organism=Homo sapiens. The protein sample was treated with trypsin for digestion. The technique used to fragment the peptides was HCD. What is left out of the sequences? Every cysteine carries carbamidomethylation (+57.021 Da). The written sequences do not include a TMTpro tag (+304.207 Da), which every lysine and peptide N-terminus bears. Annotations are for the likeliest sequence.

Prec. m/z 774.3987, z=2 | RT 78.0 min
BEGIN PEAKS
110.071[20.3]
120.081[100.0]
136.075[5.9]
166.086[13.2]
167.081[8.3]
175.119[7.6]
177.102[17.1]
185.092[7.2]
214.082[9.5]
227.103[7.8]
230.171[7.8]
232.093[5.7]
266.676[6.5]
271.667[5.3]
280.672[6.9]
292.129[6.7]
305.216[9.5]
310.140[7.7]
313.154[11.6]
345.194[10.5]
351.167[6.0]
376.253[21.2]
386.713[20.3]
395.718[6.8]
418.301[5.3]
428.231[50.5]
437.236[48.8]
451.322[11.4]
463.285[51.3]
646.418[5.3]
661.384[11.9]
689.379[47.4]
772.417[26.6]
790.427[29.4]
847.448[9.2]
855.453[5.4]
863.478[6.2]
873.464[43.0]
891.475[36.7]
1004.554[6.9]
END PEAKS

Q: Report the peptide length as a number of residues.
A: 12 amino acid residues.

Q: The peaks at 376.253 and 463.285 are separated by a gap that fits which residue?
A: The two peaks differ by 87.032; this matches serine (S), residue mass 87.032.

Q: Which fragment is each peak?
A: 120.08: imm F | 166.09: y1 | 167.08: internal SP-H2O | 185.09: internal SP | 214.08: internal SSG-H2O | 227.10: internal PE | 232.09: internal SSG | 292.13: internal SGF | 305.22: intact tag | 313.15: y2 | 376.25: b1 | 463.29: b2 | 661.38: a4 | 689.38: b4 | 772.42: b5-H2O | 790.43: b5 | 863.48: a6 | 873.46: b6-H2O | 891.48: b6 | 1004.55: b7

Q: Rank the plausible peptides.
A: ASPETTLSSGFF [secure]